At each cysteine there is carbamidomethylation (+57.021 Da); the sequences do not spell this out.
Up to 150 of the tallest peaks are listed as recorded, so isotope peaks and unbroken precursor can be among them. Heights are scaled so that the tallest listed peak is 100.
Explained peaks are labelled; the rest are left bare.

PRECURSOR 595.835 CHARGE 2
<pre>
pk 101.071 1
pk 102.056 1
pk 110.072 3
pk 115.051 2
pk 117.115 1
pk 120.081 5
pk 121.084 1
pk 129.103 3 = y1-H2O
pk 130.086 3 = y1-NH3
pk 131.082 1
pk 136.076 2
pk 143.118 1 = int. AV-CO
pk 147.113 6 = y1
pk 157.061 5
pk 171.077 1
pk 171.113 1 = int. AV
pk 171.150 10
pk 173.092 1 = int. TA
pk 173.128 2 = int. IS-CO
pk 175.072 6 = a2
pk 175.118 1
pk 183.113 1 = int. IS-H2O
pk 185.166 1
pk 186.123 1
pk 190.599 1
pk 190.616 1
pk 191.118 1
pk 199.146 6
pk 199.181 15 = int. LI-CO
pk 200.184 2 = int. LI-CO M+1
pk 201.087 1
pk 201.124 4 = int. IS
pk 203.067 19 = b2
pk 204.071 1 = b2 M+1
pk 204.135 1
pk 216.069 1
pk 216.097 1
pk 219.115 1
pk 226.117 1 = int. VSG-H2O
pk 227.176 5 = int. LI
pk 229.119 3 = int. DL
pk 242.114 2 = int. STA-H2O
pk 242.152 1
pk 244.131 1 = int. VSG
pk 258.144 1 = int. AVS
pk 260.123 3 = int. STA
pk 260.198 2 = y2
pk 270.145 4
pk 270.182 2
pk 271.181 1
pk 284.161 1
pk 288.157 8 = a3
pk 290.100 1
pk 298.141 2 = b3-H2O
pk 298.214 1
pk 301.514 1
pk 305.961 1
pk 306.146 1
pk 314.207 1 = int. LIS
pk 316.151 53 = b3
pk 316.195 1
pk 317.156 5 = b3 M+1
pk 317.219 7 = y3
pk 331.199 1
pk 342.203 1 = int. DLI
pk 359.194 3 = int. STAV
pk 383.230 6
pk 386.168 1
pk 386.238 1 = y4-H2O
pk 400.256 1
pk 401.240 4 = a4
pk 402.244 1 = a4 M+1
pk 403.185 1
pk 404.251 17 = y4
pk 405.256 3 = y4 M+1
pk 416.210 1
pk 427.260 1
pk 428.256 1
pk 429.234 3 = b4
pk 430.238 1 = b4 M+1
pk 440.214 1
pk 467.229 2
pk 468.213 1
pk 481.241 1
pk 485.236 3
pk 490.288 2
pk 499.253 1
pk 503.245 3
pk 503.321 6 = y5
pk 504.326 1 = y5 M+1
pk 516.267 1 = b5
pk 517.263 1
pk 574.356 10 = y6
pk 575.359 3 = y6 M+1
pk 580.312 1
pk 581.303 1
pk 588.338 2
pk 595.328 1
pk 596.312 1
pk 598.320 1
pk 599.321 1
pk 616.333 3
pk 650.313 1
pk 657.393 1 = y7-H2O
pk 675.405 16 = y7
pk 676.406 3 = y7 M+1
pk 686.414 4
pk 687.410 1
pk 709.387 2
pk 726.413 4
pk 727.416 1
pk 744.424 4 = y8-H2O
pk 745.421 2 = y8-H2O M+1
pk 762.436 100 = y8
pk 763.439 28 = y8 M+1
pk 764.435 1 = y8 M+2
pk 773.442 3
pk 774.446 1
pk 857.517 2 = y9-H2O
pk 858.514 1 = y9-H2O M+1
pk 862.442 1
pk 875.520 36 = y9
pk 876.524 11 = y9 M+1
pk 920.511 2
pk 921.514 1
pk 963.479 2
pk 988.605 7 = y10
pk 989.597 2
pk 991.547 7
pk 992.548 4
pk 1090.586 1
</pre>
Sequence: SDLISTAVSGIK (99%)
Modified residues: none
Elemental formula: C51H91N13O19
Monoisotopic mass: 1189.6554 Da
Intensity explained: 77%
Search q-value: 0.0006
Protein's organism: Gallus gallus
Residues whose order the peaks leave open: S1-D2
Looks chimeric with: VVAFSPVTELK/2 at m/z 595.35, with b2 199.146, b3 270.182, y4 490.288, y6 686.414, y7 773.442, y8 920.511, y9 991.547

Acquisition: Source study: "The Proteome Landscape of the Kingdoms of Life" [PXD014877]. The sample: organism: Gallus gallus; fraction: high-pH fraction 7. Digestion: trypsin. Note that the data were acquired on Q Exactive with HCD fragmentation.